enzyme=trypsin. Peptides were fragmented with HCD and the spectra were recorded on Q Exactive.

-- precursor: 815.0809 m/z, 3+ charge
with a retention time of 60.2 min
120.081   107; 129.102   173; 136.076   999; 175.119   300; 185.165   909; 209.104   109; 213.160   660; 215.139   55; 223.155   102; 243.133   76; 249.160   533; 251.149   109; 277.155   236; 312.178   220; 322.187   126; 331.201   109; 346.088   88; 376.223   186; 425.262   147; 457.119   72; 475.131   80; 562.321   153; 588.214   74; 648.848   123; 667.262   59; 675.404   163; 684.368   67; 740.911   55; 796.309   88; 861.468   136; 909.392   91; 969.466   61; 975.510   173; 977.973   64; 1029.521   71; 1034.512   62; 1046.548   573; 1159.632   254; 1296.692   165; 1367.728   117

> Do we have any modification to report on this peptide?
Nope.

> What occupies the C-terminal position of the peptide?
The residue is arginine (R).

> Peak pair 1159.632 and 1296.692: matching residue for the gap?
Observed 137.060, residue mass 137.059, matched to histidine (H).

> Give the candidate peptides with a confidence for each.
{"VLYLEDDDIAHIANGELHIHR": 0.99}

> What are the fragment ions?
{"136.076": "imm. Y", "185.165": "a2", "213.160": "b2", "1046.548": "y9", "249.160": "int LY-CO", "175.119": "y1", "1159.632": "y10", "277.155": "int LY", "312.178": "y2", "376.223": "b3", "975.510": "y8", "1296.692": "y11", "675.404": "y5", "562.321": "y4", "425.262": "y3", "861.468": "y7", "322.187": "int IAH", "648.848": "y11 2+", "1367.728": "y12", "209.104": "int AH", "251.149": "int HI", "223.155": "int HI-CO", "346.088": "int DDD", "475.131": "int EDDD", "243.133": "int LE", "1029.521": "y9-NH3", "684.368": "y12 2+", "977.973": "y17 2+", "1034.512": "y18 2+", "969.466": "y17-NH3 2+", "215.139": "int LE-CO", "740.911": "y13 2+"}

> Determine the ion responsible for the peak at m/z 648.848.
The peak at m/z 648.848 is assigned to y11 2+, which represents the last 11 residues (HIANGELHIHR), charge 2+.

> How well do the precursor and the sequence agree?
That is an error of -3.4 ppm, since the calculated m/z is 815.0837.